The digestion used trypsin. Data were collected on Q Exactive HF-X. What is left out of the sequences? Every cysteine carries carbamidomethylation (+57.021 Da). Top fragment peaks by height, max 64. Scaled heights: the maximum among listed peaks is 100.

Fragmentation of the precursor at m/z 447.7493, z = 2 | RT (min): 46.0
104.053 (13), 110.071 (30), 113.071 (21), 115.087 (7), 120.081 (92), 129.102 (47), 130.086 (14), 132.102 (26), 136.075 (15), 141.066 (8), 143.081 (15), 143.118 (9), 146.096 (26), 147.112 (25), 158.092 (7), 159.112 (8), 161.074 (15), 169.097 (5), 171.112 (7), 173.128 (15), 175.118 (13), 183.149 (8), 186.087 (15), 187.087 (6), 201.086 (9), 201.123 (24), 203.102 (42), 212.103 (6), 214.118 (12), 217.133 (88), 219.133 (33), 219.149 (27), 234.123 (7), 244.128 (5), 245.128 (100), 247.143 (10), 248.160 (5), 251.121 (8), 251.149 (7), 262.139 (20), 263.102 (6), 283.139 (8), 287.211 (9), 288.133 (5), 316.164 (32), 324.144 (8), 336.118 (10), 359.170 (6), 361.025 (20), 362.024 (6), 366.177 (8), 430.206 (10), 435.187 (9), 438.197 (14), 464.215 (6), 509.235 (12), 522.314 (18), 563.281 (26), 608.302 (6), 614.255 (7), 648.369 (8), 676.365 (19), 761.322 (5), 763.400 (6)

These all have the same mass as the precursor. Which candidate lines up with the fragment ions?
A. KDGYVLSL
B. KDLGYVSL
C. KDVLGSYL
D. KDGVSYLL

Option A.

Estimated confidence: almost certain
Fragment ions: 132.102 y1 +L, 219.133 y2 +S, 244.128 b2 +KD, 464.215 b4 +GY, 563.281 b5 +V, 676.365 b6 +L, 763.400 b7 +S, 201.123 y2-H2O, 283.139 b3-H2O, 648.369 a6, 136.075 Y immonium